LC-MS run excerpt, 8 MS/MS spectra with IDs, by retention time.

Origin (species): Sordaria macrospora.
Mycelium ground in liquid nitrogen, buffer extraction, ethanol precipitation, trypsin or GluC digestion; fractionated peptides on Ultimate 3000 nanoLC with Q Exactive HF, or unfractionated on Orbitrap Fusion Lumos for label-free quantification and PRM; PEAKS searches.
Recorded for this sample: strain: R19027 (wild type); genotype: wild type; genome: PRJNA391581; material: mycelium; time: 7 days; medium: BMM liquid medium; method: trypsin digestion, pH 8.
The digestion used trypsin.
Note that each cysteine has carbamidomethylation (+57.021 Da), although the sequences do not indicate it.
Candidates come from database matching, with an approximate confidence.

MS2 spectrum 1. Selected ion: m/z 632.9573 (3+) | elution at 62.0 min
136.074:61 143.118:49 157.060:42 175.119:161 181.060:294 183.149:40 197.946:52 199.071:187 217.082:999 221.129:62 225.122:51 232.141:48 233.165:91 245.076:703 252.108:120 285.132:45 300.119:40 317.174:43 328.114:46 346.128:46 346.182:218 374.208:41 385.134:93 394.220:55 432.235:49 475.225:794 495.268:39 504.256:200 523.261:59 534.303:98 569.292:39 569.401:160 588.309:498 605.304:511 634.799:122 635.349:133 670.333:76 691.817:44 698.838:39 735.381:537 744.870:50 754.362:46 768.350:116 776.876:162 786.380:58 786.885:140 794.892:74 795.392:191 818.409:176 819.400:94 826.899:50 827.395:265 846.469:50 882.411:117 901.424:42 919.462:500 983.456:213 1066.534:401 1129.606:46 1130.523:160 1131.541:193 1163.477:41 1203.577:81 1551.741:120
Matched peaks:
| m/z | ion |
|---|---|
| 175.119 | y(1) |
| 232.141 | y(2) |
| 346.182 | y(3) |
| 475.225 | y(4) |
| 588.309 | y(5) |
| 735.381 | y(6) |
| 882.411 | y(7) |
| 983.456 | y(8) |
| 1130.523 | y(9) |
| 1551.741 | y(13) |
| 826.899 | y(14)++ |
| 245.076 | b(2) |
| 346.128 | b(3) |
| 818.409 | y(7)-CH4SO |
| 919.462 | y(8)-CH4SO |
| 1066.534 | y(9)-CH4SO |
| 794.892 | y(14)-CH4SO++ |
| 328.114 | b(3)-H2O |
| 385.134 | b(4)-H2O |
| 217.082 | a(2) |
| 252.108 | int. NH |
| 285.132 | int. HF |
Peptide matches:
1. DETGLNHFTM(+15.99)FIENGR - 99%
Molecular formula: C81H121N23O28S; Calculated mass: 1895.8472 Da; Protein match: Sulfite reductase [NADPH] subunit beta (SMACR_07163, A0A8S8ZTY8)

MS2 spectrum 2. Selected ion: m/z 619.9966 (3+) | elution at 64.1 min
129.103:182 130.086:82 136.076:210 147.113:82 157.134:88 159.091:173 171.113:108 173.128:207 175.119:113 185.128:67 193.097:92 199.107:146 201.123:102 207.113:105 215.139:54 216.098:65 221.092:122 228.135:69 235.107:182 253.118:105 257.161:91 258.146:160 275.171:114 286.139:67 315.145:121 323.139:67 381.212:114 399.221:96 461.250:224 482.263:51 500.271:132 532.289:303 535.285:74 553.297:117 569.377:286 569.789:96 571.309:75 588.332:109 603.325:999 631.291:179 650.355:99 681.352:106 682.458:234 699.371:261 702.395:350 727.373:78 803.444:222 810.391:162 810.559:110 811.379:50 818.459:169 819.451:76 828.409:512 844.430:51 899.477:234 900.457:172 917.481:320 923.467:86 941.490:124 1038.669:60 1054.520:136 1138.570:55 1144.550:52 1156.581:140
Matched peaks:
| m/z | ion |
|---|---|
| 147.113 | y(1) |
| 275.171 | y(2) |
| 461.250 | y(3) |
| 532.289 | y(4) |
| 603.325 | y(5) |
| 702.395 | y(6) |
| 803.444 | y(7) |
| 917.481 | y(8) |
| 199.107 | b(2) |
| 286.139 | b(3) |
| 399.221 | b(4) |
| 500.271 | b(5) |
| 571.309 | b(6) |
| 699.371 | b(7) |
| 828.409 | b(8) |
| 941.490 | b(9) |
| 1156.581 | b(11) |
| 129.103 | y(1)-H2O |
| 130.086 | y(1)-NH3 |
| 257.161 | y(2)-H2O |
| 899.477 | y(8)-H2O |
| 900.457 | y(8)-NH3 |
| 381.212 | b(4)-H2O |
| 482.263 | b(5)-H2O |
| 553.297 | b(6)-H2O |
| 681.352 | b(7)-H2O |
| 810.391 | b(8)-H2O |
| 811.379 | b(8)-NH3 |
| 1138.570 | b(11)-H2O |
| 171.113 | a(2) |
| 258.146 | a(3) |
| 173.128 | int. SI-CO |
| 201.123 | int. SI |
| 215.139 | int. IT |
| 216.098 | int. NT |
| 228.135 | int. LN |
| 315.145 | int. WQ |
| 159.091 | imm W |
Peptide matches:
1. TPSITAQELNTVAAWQK - 98%
Molecular formula: C82H132N22O27; Calculated mass: 1856.9632 Da; Protein match: Palmitoyltransferase (SMACR_09604, A0A8S8ZM68)

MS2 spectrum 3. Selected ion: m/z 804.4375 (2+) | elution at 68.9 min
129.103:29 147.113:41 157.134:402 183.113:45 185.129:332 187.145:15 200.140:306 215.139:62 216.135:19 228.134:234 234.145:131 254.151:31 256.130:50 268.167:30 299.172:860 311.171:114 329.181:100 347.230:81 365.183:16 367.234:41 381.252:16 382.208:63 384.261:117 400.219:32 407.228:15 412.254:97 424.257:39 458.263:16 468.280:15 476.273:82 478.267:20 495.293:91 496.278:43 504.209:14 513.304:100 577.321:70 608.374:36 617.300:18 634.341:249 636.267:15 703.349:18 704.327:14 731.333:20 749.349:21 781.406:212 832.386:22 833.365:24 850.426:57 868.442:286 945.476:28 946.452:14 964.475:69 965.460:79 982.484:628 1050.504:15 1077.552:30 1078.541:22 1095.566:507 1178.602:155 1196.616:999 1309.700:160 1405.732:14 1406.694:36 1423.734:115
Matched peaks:
| m/z | ion |
|---|---|
| 147.113 | y(1) |
| 234.145 | y(2) |
| 347.230 | y(3) |
| 476.273 | y(4) |
| 577.321 | y(5) |
| 634.341 | y(6) |
| 781.406 | y(7) |
| 868.442 | y(8) |
| 982.484 | y(9) |
| 1095.566 | y(10) |
| 1196.616 | y(11) |
| 1309.700 | y(12) |
| 1423.734 | y(13) |
| 185.129 | b(2) |
| 299.172 | b(3) |
| 412.254 | b(4) |
| 513.304 | b(5) |
| 129.103 | y(1)-H2O |
| 216.135 | y(2)-H2O |
| 458.263 | y(4)-H2O |
| 850.426 | y(8)-H2O |
| 964.475 | y(9)-H2O |
| 965.460 | y(9)-NH3 |
| 1077.552 | y(10)-H2O |
| 1078.541 | y(10)-NH3 |
| 1178.602 | y(11)-H2O |
| 1405.732 | y(13)-H2O |
| 495.293 | b(5)-H2O |
| 496.278 | b(5)-NH3 |
| 608.374 | b(6)-H2O |
| 157.134 | a(2) |
| 384.261 | a(4) |
| 187.145 | int. IT-CO |
| 200.140 | int. IN-CO |
| 215.139 | int. IT |
| 228.134 | int. IN |
| 311.171 | int. NIT-H2O |
| 329.181 | int. NIT |
Peptide matches:
1. AINITLNSFGTELSK - 99%
Molecular formula: C71H118N18O24; Calculated mass: 1606.8566 Da; Protein match: V-type proton ATPase subunit (SMACR_08273, A0A8S8ZSC8)

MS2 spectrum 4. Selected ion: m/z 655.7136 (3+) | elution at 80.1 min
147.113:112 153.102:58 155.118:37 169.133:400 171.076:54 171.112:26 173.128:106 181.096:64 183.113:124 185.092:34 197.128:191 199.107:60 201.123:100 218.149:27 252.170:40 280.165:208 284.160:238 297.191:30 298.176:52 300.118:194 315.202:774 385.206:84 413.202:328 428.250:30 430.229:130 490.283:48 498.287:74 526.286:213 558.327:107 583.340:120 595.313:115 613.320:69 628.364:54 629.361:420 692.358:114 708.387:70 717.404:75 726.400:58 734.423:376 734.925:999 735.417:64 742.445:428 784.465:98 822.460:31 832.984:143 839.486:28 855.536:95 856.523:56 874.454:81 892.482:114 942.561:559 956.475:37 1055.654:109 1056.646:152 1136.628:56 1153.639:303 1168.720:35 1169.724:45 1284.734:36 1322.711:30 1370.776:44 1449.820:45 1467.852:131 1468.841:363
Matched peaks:
| m/z | ion |
|---|---|
| 147.113 | y(1) |
| 218.149 | y(2) |
| 315.202 | y(3) |
| 430.229 | y(4) |
| 558.327 | y(5) |
| 629.361 | y(6) |
| 742.445 | y(7) |
| 855.536 | y(8) |
| 942.561 | y(9) |
| 1055.654 | y(10) |
| 1168.720 | y(11) |
| 1370.776 | y(13) |
| 1467.852 | y(14) |
| 734.423 | y(14)++ |
| 201.123 | b(2) |
| 498.287 | b(5) |
| 297.191 | y(3)-H2O |
| 298.176 | y(3)-NH3 |
| 413.202 | y(4)-NH3 |
| 1449.820 | y(14)-H2O |
| 183.113 | b(2)-H2O |
| 284.160 | b(3)-H2O |
| 892.482 | b(9)-H2O |
| 173.128 | a(2) |
| 169.133 | int. PV-CO |
| 171.112 | int. TP-CO |
| 181.096 | int. TP-H2O |
| 185.092 | int. PS |
| 197.128 | int. PV |
| 199.107 | int. TP |
| 300.118 | int. PSD |
| 385.206 | int. STPV |
| 428.250 | int. IAKD |
| 526.286 | int. PSDLI |
| 613.320 | int. PSDLIS |
| 1169.724 | y(11) isotope |
Peptide matches:
1. LSTPVPSDLISIIAKDPAK - 99%
Molecular formula: C89H153N21O28; Calculated mass: 1964.1194 Da; Protein match: LsmAD domain-containing protein (SMACR_04147, A0A8S8ZR90)

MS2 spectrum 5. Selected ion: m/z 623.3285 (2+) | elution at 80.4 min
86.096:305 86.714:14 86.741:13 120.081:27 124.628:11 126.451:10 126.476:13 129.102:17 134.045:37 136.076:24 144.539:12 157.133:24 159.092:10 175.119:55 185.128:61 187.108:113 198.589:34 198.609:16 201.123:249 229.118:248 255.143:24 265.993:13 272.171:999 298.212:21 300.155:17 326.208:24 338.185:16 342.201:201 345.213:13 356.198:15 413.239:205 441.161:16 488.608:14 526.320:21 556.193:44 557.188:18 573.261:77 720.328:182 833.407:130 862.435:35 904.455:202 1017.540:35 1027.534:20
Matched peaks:
| m/z | ion |
|---|---|
| 175.119 | y(1) |
| 272.171 | y(2) |
| 573.261 | y(5) |
| 720.328 | y(6) |
| 833.407 | y(7) |
| 904.455 | y(8) |
| 1017.540 | y(9) |
| 229.118 | b(2) |
| 342.201 | b(3) |
| 413.239 | b(4) |
| 526.320 | b(5) |
| 255.143 | y(2)-NH3 |
| 201.123 | a(2) |
| 157.133 | int. IA-CO |
| 185.128 | int. IA |
| 298.212 | int. IIA |
| 86.096 | imm L/I |
| 120.081 | imm F |
Peptide matches:
1. DIIALFADDPR - 99%
Molecular formula: C56H88N14O18; Calculated mass: 1244.6401 Da; Protein match: Cysteine protease (SMACR_08321, A0A8S8ZN70)

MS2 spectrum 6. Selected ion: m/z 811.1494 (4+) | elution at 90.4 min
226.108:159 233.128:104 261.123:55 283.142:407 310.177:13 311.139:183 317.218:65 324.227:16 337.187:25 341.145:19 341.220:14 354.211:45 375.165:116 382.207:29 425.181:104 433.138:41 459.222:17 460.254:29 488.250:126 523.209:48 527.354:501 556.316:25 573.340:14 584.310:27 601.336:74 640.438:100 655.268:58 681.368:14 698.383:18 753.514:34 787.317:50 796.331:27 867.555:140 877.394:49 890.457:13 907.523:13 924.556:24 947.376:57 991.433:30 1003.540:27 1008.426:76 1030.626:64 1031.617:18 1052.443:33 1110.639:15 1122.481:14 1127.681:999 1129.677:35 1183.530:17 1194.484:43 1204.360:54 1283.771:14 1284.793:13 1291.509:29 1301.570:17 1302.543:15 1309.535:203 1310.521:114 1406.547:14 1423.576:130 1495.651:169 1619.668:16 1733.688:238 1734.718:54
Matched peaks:
| m/z | ion |
|---|---|
| 317.218 | y(3) |
| 527.354 | y(5) |
| 640.438 | y(6) |
| 1030.626 | y(9) |
| 1127.681 | y(10) |
| 1283.771 | y(12) |
| 311.139 | b(2) |
| 425.181 | b(3) |
| 947.376 | b(8) |
| 1301.570 | b(12) |
| 1733.688 | b(16) |
| 1008.426 | b(19)++ |
| 283.142 | a(2) |
| 233.128 | int. PY-CO |
| 261.123 | int. PY |
| 324.227 | int. LLP |
| 341.145 | int. DPQ |
| 341.220 | int. NLL |
| 375.165 | int. PYN |
| 382.207 | int. PQGV |
| 433.138 | int. MGED |
| 488.250 | int. PYNL |
| 523.209 | int. PCGAH |
| 601.336 | int. PYNLL |
| 698.383 | int. PYNLLP |
Peptide matches:
1. YFNPCGAHPSGIMGEDPQGVPYNLLPLLGK - 90%
Molecular formula: C147H221N37O42S2; Calculated mass: 3240.5736 Da; Protein match: UDP-glucose 4-epimerase (SMACR_01166, A0A8S8ZHJ5)

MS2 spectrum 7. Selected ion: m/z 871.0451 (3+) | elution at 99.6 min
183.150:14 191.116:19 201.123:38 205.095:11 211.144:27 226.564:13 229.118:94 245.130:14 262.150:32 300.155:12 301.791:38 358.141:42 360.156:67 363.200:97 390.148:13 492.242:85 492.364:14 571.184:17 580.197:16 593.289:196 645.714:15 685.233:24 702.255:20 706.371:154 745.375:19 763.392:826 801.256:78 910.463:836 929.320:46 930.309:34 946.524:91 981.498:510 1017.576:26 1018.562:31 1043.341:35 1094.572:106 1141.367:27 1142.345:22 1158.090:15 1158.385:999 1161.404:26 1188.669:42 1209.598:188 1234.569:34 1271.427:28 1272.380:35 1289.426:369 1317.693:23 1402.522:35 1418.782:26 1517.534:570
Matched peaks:
| m/z | ion |
|---|---|
| 262.150 | y(2) |
| 363.200 | y(3) |
| 492.242 | y(4) |
| 593.289 | y(5) |
| 706.371 | y(6) |
| 763.392 | y(7) |
| 910.463 | y(8) |
| 981.498 | y(9) |
| 1094.572 | y(10) |
| 1209.598 | y(11) |
| 358.141 | b(3) |
| 929.320 | b(8) |
| 1158.385 | b(10) |
| 1289.426 | b(11) |
| 1402.522 | b(12) |
| 1517.534 | b(13) |
| 745.375 | y(7)-H2O |
| 1141.367 | b(10)-NH3 |
| 1271.427 | b(11)-H2O |
| 201.123 | int. LD-CO |
| 205.095 | int. FG |
| 229.118 | int. LD |
| 245.130 | int. ML |
| 300.155 | int. DLA |
| 360.156 | int. DML |
Peptide matches:
1. MPEPDDDENDMLDLAFGLTETSR - 99%
Molecular formula: C108H167N27O44S2; Calculated mass: 2610.1102 Da; Protein match: 2Fe-2S ferredoxin-type domain-containing protein (SMACR_08224, A0A8S8ZHX1)

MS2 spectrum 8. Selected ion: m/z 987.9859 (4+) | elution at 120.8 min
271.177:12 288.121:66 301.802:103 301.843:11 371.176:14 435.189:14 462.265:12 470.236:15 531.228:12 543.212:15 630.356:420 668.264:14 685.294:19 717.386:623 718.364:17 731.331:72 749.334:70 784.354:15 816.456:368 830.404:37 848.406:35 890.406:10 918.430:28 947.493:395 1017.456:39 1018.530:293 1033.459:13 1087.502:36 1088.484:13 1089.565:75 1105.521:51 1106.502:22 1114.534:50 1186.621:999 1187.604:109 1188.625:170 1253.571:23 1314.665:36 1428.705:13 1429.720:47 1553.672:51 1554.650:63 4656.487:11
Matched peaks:
| m/z | ion |
|---|---|
| 462.265 | y(4) |
| 630.356 | y(6) |
| 717.386 | y(7) |
| 816.456 | y(8) |
| 947.493 | y(9) |
| 1018.530 | y(10) |
| 1089.565 | y(11) |
| 1186.621 | y(12) |
| 1314.665 | y(13) |
| 1428.705 | y(14) |
| 288.121 | b(3) |
| 435.189 | b(4) |
| 749.334 | b(7) |
| 848.406 | b(8) |
| 1105.521 | b(11) |
| 1553.672 | b(15) |
| 271.177 | y(2)-NH3 |
| 731.331 | b(7)-H2O |
| 830.404 | b(8)-H2O |
| 1017.456 | b(10)-NH3 |
| 1087.502 | b(11)-H2O |
| 1088.484 | b(11)-NH3 |
| 371.176 | int. PAAM |
Peptide matches:
1. SEAFNSIVDAAFDEGILTVVAAGNENQPAAMVSPASSIR - 90%
Molecular formula: C170H270N46O60S; Calculated mass: 3947.9211 Da; Protein match: Uncharacterized protein (SMACR_07479, A0A8S8ZFE8)